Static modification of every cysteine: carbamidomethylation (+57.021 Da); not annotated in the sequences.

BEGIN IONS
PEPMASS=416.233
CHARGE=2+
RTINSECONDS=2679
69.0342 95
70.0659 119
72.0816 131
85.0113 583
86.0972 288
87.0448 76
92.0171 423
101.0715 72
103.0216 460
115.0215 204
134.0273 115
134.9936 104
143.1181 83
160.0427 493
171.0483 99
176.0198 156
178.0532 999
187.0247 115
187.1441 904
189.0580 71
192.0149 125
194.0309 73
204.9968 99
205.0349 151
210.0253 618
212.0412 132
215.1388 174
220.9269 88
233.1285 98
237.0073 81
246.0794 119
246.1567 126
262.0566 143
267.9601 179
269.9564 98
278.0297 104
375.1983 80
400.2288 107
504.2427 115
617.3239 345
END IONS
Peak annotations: y2 +AR (246.1567), y3 +E (375.1983), y4 +E (504.2427), y5 +I (617.3239), b2 +LT (215.1388), a2 (187.1441), imm L/I (86.0972)
Possible identities:
1. LTIEEAR: 0.50
2. LTLEEAR: 0.50
The I/L forms fit the peaks equally well.

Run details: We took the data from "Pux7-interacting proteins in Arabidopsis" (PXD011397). The origin of the sample is Arabidopsis thaliana. The sample: material: seedlings; medium: liquid GM medium; extract: GFP-Trap pull-down eluate. Proteolysis: trypsin. Acquisition details: instrument Q Exactive, fragmentation HCD.